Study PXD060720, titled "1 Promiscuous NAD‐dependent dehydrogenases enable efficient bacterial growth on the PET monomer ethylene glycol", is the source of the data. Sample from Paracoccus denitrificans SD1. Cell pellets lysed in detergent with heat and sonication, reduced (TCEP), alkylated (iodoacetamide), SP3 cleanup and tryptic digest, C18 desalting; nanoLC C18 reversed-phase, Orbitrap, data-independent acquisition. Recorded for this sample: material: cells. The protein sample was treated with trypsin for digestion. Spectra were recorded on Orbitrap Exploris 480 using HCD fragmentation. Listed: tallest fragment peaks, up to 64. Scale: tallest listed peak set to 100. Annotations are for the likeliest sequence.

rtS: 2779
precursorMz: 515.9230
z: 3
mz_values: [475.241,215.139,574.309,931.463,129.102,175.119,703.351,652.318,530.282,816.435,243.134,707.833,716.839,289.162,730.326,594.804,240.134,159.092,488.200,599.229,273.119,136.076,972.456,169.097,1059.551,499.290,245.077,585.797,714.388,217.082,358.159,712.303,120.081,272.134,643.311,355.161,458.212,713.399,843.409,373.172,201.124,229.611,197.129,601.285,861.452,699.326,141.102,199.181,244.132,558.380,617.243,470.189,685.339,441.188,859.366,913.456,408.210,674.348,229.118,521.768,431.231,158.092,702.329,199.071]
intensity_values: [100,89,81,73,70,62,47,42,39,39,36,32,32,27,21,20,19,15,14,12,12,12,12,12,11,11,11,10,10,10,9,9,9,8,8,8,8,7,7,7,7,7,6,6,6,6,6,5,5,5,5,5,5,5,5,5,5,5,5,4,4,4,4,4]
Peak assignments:
175.119 y1 +R
289.162 y2 +N
475.241 y3 +W
574.309 y4 +V
703.351 y5 +E
816.435 y6 +L
931.463 y7 +D
1059.551 y8 +K
530.282 y8++
594.804 y9++ +E
652.318 y10++ +D
716.839 y11++ +E
243.134 b2 +LE
358.159 b3 +D
730.326 b6 +EKD
843.409 b7 +L
972.456 b8 +E
158.092 y1-NH3
272.134 y2-NH3
458.212 y3-NH3
229.611 y3-NH3++
685.339 y5-H2O
913.456 y7-H2O
521.768 y8-NH3++
585.797 y9-H2O++
643.311 y10-H2O++
707.833 y11-H2O++
215.139 a2
702.329 a6
201.124 internal DL-CO
217.082 internal ED-CO
229.118 internal DL
244.132 internal KD
245.077 internal ED
355.161 internal DEK-H2O
373.172 internal DEK
488.200 internal DEKD
159.092 imm W
Candidate: LEDEKDLEVWNR
P(correct): 99%
Modifications: none
Calculated monoisotopic mass: 1544.7471 Da
Mass error: +0.1 ppm
Matched intensity: 78%
Bonds covered: 11 of 11
From protein: Ribonucleoside-diphosphate reductase subunit beta (Pden_4378, A1BA98)
Organism: Paracoccus denitrificans
Neutral mass: 1544.747 Da